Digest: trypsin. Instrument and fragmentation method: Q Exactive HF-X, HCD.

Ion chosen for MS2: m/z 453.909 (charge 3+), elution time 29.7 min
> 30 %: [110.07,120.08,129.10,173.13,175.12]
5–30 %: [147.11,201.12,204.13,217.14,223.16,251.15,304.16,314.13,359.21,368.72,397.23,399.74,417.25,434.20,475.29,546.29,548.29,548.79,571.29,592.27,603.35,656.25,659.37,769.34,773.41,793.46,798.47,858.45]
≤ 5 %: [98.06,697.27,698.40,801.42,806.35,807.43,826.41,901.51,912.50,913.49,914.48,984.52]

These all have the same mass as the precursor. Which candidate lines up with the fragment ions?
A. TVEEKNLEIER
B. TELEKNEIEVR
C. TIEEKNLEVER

The peptide is TVEEKNLEIER (A).

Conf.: 99%
Fragment annotation: 173.13: a2, 175.12: y1, 201.12: b2, 773.41: y6, 571.29: y9-H2O^2+, 417.25: y3, 546.29: y4, 659.37: y5, 304.16: y2, 901.51: y7